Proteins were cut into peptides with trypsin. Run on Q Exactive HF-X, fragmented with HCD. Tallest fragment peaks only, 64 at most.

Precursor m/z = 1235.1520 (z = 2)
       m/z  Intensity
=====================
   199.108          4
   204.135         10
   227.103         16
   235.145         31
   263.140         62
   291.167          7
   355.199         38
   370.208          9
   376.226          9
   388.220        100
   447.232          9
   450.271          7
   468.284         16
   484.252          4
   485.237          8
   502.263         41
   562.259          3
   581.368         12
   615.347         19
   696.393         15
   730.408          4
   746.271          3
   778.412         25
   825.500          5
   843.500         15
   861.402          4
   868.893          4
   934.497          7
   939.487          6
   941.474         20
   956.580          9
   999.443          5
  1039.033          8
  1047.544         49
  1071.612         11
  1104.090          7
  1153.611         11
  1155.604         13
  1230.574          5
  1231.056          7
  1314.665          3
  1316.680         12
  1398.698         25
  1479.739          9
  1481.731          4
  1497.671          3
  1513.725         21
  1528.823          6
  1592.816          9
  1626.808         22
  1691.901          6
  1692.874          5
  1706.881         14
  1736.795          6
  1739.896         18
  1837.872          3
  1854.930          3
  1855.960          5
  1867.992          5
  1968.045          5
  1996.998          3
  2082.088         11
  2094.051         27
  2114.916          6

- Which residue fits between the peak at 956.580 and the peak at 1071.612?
  The residue matching the gap of 115.032 is aspartate (D), residue mass 115.027.

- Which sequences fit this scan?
  YVIPEKLLDNETLYYLNPSGK
Match probability: 0.99

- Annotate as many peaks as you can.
  int PE-28 at 199.108 | y2 at 204.135 | int PE at 227.103 | a2 at 235.145 | b2 at 263.140 | y3 at 291.167 | int PEK at 355.199 | y4-18 at 370.208 | b3 at 376.226 | y4 at 388.220 | int IPEK at 468.284 | y5-18 at 484.252 | y5-17 at 485.237 | y5 at 502.263 | int PEKLL at 581.368 | y6 at 615.347 | int PEKLLD at 696.393 | b6 at 730.408 | y7 at 778.412 | b7-18 at 825.500 | b7 at 843.500 | y16(2+) at 934.497 | y8 at 941.474 | b8 at 956.580 | y18-17(2+) at 1039.033 | y18(2+) at 1047.544 | b9 at 1071.612 | y19(2+) at 1104.090 | y20(2+) at 1153.611 | y10 at 1155.604 | y12 at 1398.698 | y13 at 1513.725 | b13 at 1528.823 | y14 at 1626.808 | b14 at 1691.901 | y15 at 1739.896 | y16 at 1867.992 | b16 at 1968.045 | b17 at 2082.088